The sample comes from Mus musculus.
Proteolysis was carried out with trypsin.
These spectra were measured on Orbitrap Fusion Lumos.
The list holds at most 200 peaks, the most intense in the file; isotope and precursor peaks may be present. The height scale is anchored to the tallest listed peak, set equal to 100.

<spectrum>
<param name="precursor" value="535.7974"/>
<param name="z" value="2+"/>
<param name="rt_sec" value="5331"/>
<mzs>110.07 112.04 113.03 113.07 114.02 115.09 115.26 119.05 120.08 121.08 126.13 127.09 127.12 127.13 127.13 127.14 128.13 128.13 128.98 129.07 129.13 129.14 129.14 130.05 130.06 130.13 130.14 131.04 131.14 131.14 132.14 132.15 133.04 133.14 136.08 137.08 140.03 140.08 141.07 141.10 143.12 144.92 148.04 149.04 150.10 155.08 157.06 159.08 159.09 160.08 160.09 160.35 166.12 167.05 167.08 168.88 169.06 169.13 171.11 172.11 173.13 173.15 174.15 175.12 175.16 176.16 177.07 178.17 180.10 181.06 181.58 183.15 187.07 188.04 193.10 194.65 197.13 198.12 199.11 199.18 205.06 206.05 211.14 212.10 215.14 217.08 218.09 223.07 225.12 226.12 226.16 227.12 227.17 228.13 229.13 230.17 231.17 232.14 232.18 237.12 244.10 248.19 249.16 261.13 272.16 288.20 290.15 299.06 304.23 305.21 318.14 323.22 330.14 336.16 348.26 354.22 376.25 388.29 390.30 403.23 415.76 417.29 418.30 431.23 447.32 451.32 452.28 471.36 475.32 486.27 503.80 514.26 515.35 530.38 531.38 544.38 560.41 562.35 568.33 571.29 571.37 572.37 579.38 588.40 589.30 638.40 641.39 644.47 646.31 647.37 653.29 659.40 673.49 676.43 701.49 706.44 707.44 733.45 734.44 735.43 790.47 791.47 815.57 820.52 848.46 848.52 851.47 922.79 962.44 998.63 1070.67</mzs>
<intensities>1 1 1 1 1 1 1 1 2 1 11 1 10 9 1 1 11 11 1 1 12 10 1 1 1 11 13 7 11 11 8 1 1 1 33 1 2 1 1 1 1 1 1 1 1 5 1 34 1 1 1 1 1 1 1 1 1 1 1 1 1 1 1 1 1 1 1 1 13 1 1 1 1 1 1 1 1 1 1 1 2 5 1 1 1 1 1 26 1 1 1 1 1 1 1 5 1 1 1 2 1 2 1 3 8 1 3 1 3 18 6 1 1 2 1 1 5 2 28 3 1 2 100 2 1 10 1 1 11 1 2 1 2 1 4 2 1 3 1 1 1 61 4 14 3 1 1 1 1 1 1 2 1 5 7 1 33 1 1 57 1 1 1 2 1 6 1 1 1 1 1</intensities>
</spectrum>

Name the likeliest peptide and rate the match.
(+304.21)-LPGYLM(+15.99)G
Match probability: 0.95

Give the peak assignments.
126.13 reporter, 127.09 PG-CO internal, 127.12 reporter, 127.13 reporter, 127.13 reporter, 127.14 reporter, 128.13 reporter, 128.13 reporter, 129.13 reporter, 129.14 reporter, 129.14 reporter, 130.13 reporter, 130.14 reporter, 131.14 reporter, 131.14 reporter, 132.14 reporter, 132.15 reporter, 133.14 reporter, 136.08 imm(Y), 137.08 imm(Y) M+1, 155.08 PG internal, 159.08 y2-CH4SO, 160.08 y2-CH4SO M+1, 205.06 y2-H2O, 223.07 y2, 261.13 LM(+15.99) internal, 272.16 y3-CH4SO, 305.21 intact tag, 318.14 PGY internal, 336.16 y3, 390.30 a1, 418.30 b1, 431.23 PGYL internal, 503.80 prec-CH4SO++, 515.35 b2, 544.38 a3, 572.37 b3, 589.30 y6-CH4SO, 653.29 y6, 707.44 a4, 735.43 b4, 820.52 a5, 848.52 b5

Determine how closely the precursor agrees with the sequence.
Error 0.0 ppm vs. calculated m/z 535.7974.

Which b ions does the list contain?
b1, b2, b3, b4 and b5.